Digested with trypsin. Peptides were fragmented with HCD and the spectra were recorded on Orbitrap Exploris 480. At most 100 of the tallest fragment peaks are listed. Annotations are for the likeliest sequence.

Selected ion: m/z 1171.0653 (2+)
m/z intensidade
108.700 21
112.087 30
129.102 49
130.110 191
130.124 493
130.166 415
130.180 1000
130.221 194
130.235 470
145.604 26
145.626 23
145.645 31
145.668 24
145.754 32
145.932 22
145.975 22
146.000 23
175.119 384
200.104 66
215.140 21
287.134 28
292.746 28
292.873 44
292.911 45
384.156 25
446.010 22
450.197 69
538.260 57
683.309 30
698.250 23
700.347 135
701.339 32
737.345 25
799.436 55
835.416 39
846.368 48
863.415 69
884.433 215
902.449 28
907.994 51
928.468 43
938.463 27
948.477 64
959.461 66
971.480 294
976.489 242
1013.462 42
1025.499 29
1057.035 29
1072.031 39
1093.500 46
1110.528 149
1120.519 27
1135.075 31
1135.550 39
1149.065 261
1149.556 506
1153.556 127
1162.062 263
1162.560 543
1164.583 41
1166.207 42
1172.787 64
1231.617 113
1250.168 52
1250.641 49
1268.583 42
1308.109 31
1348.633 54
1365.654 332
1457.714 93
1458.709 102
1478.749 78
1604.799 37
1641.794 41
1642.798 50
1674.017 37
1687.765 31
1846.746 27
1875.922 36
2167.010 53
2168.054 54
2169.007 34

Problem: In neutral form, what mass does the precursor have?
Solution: Using (m/z − 1.00728) × 2, the mass is 2340.116 Da.

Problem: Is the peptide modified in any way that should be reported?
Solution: None.

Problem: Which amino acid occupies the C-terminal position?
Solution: It is arginine (R).

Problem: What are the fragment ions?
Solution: 1162.560 p-17^2+ | 175.119 y1 | 1365.654 y12 | 971.480 y17^2+ | 1162.062 p-18^2+ | 976.489 b9 | 884.433 y7 | 1110.528 y9 | 700.347 b7 | 1231.617 b12 | 1458.709 b14 isotope | 1457.714 b14 | 1478.749 y13 | 863.415 b8 | 450.197 y3-17 | 200.104 b2 | 959.461 b9-17 | 538.260 y4 | 1348.633 y12-17 | 2167.010 b20 | 1642.798 y14 isotope | 846.368 b8-17 | 1093.500 y9-17 | 1013.462 y8 | 1268.583 y11 | 1641.794 y14 | 1135.550 y20^2+ | 1604.799 b15 | 683.309 b7-17 | 112.087 Imm-R-17 | 902.449 b17^2+ | 287.134 y2-17 | 737.345 y6

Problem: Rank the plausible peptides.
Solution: AQAESGRYLPGTPEFQAAYER (confidence 99%)

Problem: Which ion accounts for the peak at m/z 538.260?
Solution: You are looking at y4 at m/z 538.260, which corresponds to the last 4 residues (AYER), charge 1+.

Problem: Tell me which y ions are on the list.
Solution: y1, y4, y6, y7, y8, y9, y11, y12, y13, y14, y17 and y20.

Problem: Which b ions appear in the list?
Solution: b2, b7, b8, b9, b12, b14, b15, b17 and b20.